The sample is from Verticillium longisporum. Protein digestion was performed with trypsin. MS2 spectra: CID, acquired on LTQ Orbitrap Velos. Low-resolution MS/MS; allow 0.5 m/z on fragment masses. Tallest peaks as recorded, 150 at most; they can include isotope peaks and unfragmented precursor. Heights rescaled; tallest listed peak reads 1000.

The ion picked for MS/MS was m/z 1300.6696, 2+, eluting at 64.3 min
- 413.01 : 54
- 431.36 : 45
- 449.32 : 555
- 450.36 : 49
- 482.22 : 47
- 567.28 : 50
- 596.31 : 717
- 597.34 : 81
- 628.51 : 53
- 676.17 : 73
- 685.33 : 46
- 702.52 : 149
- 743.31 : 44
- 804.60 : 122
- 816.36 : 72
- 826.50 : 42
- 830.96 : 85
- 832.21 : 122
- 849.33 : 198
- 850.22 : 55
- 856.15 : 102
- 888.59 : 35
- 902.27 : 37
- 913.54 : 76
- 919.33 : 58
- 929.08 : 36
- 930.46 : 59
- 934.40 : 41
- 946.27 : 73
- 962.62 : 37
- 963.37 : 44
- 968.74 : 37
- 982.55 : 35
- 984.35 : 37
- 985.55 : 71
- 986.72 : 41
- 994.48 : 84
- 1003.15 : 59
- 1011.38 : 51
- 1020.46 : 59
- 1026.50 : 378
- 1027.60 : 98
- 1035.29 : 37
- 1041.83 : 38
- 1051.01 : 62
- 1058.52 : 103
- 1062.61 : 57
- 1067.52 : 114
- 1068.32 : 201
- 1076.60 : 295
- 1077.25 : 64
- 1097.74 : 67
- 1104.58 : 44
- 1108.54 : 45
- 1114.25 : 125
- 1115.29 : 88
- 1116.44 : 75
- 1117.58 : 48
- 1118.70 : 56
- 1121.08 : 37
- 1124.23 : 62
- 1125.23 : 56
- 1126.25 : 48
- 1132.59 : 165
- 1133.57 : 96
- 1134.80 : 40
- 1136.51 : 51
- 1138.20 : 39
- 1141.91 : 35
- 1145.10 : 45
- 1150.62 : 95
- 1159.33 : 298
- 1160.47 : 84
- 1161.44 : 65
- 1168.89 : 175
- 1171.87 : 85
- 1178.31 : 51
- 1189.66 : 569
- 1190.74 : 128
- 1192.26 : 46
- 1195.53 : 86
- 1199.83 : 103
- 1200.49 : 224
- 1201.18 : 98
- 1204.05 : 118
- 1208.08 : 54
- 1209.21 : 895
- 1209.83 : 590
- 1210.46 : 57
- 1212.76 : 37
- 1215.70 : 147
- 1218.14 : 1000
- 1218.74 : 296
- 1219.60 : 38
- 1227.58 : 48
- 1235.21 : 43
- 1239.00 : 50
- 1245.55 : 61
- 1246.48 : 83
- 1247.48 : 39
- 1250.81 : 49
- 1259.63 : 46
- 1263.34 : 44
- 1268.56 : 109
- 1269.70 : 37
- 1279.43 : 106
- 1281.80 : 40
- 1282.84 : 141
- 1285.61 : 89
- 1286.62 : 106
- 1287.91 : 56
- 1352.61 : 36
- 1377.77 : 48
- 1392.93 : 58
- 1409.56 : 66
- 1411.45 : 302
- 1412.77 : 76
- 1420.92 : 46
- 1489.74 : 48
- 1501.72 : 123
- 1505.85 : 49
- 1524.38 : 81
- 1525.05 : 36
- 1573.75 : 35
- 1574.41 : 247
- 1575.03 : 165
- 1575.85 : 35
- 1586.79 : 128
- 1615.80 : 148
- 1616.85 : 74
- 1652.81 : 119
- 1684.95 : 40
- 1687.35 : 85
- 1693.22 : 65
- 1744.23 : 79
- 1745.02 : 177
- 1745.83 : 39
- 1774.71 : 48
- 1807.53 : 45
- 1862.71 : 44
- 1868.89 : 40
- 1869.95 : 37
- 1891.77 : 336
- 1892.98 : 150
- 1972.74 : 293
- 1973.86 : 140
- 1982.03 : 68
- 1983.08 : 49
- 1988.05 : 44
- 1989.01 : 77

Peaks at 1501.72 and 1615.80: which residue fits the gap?
Gap 114.08: asparagine (N), residue mass 114.04.

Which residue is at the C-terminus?
Phenylalanine, F.

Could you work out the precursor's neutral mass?
Evaluating 2 × (m/z − 1.00728) gives 2599.325 Da.

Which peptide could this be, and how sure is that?
GIITDKPTSIYNPTNEFIFPSVF - 99%

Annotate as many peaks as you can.
m/z 449.32: y4
m/z 596.31: y5 +F
m/z 985.55: y8 +EFI
m/z 1200.49: y10 +TN
m/z 1411.45: y12 +NP
m/z 1774.71: y15 +SIY
m/z 1972.74: y17 +PT
m/z 1159.33: y20(2+) +TDK
m/z 1215.70: y21(2+) +I
m/z 826.50: b8
m/z 913.54: b9 +S
m/z 1026.50: b10 +I
m/z 1189.66: b11 +Y
m/z 1501.72: b14 +NPT
m/z 1615.80: b15 +N
m/z 1745.02: b16 +E
m/z 1891.77: b17 +F
m/z 1076.60: b19(2+) +IF
m/z 1218.14: b22(2+) +PSV
m/z 482.22: b5-18
m/z 1285.61: b12-18
m/z 1286.62: b12-17
m/z 1988.05: b18-17
m/z 1209.21: b22-18(2+)
m/z 450.36: y4 isotope
m/z 597.34: y5 isotope
m/z 986.72: y8 isotope
m/z 1027.60: b10 isotope
m/z 1190.74: b11 isotope
m/z 1616.85: b15 isotope
m/z 1745.83: b16 isotope
m/z 1973.86: y17 isotope